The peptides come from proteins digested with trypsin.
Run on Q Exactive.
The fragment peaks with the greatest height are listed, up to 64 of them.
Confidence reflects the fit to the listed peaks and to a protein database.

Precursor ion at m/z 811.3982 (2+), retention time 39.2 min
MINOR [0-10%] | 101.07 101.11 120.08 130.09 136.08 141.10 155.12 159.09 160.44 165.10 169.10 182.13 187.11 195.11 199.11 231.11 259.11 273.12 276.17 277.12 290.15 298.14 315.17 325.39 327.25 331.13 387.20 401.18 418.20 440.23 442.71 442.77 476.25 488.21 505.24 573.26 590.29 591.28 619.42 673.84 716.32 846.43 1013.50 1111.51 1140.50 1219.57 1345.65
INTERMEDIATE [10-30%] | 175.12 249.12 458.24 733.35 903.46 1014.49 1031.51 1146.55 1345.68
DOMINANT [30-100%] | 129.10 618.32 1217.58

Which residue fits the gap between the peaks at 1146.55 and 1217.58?
The peaks are 71.03 apart, matching alanine (A) with residue mass 71.04.

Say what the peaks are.
1217.58,y11
618.32,y5
1146.55,y10
903.46,y8
175.12,y1
1014.49,y9-NH3
1031.51,y9
249.12,a2
733.35,y6
458.24,b4-H2O
1345.68,y12
120.08,immonium F
505.24,y4
846.43,y7
476.25,b4
315.17,internal KAD
276.17,internal FK
418.20,y3
1013.50,y9-H2O
488.21,y4-NH3
716.32,y6-NH3
591.28,b5
273.12,y2-NH3
101.07,immonium Q
401.18,y3-NH3
573.26,b5-H2O
387.20,b3-H2O
290.15,y2
277.12,b2
331.13,internal SQD
259.11,b2-H2O
101.11,immonium K

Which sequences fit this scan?
- EFKADQGIDLSQDR	near certain, 99%